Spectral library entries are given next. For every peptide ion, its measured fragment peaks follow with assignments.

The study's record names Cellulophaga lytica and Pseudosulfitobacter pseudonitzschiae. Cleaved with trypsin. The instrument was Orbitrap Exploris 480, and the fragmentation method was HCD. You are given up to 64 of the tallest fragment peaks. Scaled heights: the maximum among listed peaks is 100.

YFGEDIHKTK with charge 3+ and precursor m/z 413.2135
102.055 7 immonium E
104.053 37
110.072 9 immonium H
120.081 84 immonium F
129.102 41 y1-18
130.086 12 y1-17
136.076 100 immonium Y
145.097 12
147.113 26 y1
160.079 20
173.129 31
175.120 9
177.102 13
193.097 14
201.123 9
203.102 16
205.100 20
207.113 11
218.150 8
231.116 22
233.096 10
234.145 21
235.108 9
248.160 9 y2
249.124 6
259.108 6
272.172 47
278.152 7
283.144 17 a2
315.166 6
319.198 8
347.229 6
404.207 8
434.262 15
439.232 11
464.250 21 y8(2+)
492.228 6
493.243 27
513.322 7 y4
531.278 11
537.784 13 y9(2+)
538.276 9
545.305 7
548.305 16
552.315 6
554.262 16
562.324 9
562.794 6
590.323 11
592.313 36
595.346 23
605.316 14
613.331 7
620.325 15
625.295 35
653.364 19
660.344 8
661.360 16
677.347 16
693.359 44
697.332 7
724.393 10 y6-17
725.355 8
741.424 7 y6
Assignment confidence: 0.99

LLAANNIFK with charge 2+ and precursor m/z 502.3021
101.071 3
102.055 3
120.081 5 immonium F
129.102 12 y1-18
130.086 3 y1-17
136.076 9
147.113 7 y1
149.045 2
157.134 4 LA-28 internal
159.092 4
170.060 2
175.119 3
185.129 3 LA internal
192.103 2
199.181 85 a2
227.176 29 b2
229.095 5 NN internal
248.160 2
249.161 3
294.182 8 y2
298.211 3 b3
299.062 3
300.131 4 ANN internal
326.146 2
342.176 3 NNI internal
371.168 15 AANN internal
407.266 3 y3
413.215 3 ANNI internal
415.038 2
438.268 2
439.229 5
445.231 2
450.198 3
456.260 8
457.256 2
467.222 7
484.253 14
485.243 4
488.790 2
493.759 6
521.309 5 y4
532.323 5
570.313 2
574.371 4
575.327 2
580.318 2
614.295 3
627.404 2
635.353 11 y5
654.391 3
655.397 4
670.298 2
706.389 24 y6
725.461 2
726.430 2
754.466 4
755.466 4
760.400 4 y7-17
777.427 100 y7
779.425 8
873.523 2
874.511 3
890.512 17 y8
975.573 3
Assignment confidence: 0.99

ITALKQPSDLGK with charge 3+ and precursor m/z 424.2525
101.071 14 immonium Q
104.053 6
110.071 7
120.081 12
129.066 9
129.102 100 y1-18
130.086 12 y1-17
142.123 15
145.098 10 TA-28 internal
147.113 27 y1
157.134 13
173.092 18 TA internal
175.119 11
186.124 6 y2-18
187.111 7
187.144 40 a2
191.118 6
197.128 7 b2-18
201.125 7
204.135 25 y2
215.139 28 b2
238.118 7
242.186 17 LK internal
268.166 7 b3-18
272.172 11
286.177 6 b3
300.121 6 PSD internal
308.670 6 y6(2+)
317.219 25 y3
370.246 6 LKQ internal
383.280 16
406.216 7
411.154 6
431.305 7
436.746 20 y8(2+)
441.282 15 ALKQ internal
493.289 17 y9(2+)
494.277 8
511.299 6
515.236 6
519.282 14 y5
520.294 13 y10-17(2+)
524.321 6
528.807 22 y10(2+)
542.332 15
579.330 43 y11(2+)
604.367 9
616.330 96 y6
621.333 7
631.353 8
633.302 9
634.317 6
646.444 6
648.367 9
667.316 6
718.347 6
719.398 9
726.378 19 y7-18
727.364 40 y7-17
735.378 18
744.388 17 y7
746.386 6
872.483 26 y8
985.560 6 y9
Assignment confidence: 0.99

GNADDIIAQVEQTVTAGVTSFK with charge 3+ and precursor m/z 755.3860
101.071 9 immonium Q
120.080 9 immonium F
129.102 11 y1-18
131.070 12
133.086 74
135.090 12
136.074 9
172.071 28 b2
175.119 10
177.112 22
200.103 12
215.138 8
228.133 9 AGV internal
229.117 9
233.191 11
243.108 11 b3
258.108 9
262.151 43
277.214 26
279.222 24
298.174 14
299.172 9 AQV internal
313.188 14 IAQ internal
322.243 13
357.171 10
357.218 12
369.213 10
381.212 18 y3
399.223 14
412.259 9
422.242 12
428.214 9 AQVE internal
440.245 27
452.250 14
456.132 12 b5-17
458.259 13
470.262 22
482.258 21 y4
523.285 16
541.294 30
553.292 22
569.218 17 b6-17
586.244 22 b6
606.324 13
624.329 20
638.353 43 y6
639.338 11
642.340 21
682.302 13 b7-17
699.327 11 b7
709.395 31 y7
711.379 9
712.298 15
719.401 15
737.412 27
738.505 35
770.385 8
810.438 100 y8
909.497 30 y9
910.513 10
1010.539 25 y10
1121.580 10 y11-17
1138.608 13 y11
1267.657 9 y12
Assignment confidence: 0.99

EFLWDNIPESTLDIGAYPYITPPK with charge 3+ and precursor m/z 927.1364
120.081 48 immonium F
129.103 19 y1-18
136.076 20 immonium Y
147.113 12 y1
159.093 14 immonium W
203.067 32
215.139 13 TL internal
221.128 23
227.104 15 PE internal
244.166 13 y2
249.124 17 a2
277.117 25 b2
302.151 16
341.219 100 y3
350.136 14
375.201 22
385.209 13
387.116 18
390.201 20 b3
405.126 32
415.192 12
442.268 32 y4
488.280 13
524.198 14
552.194 16
582.796 13
623.233 15
643.295 66 PESTLD internal
648.340 16
702.412 19
706.273 15
762.397 54
805.353 15 b6
813.406 15
815.463 64 y7
818.934 14
835.934 17
839.471 28
848.468 15
853.347 14
890.815 17
900.435 24 b7-18
901.422 30 b7-17
918.445 69 b7
941.188 14
941.508 30
946.841 80
978.529 43 y8
995.871 19
1039.595 27
1047.562 32
1049.563 23 y9
1065.074 20
1065.594 24
1071.245 21
1106.588 71 y10
1166.669 14
1178.644 20
1202.647 23 y11-17
1219.660 17 y11
1334.703 19 y12
1335.705 21 y12 13C
1419.769 32
1430.785 13
Assignment confidence: 0.99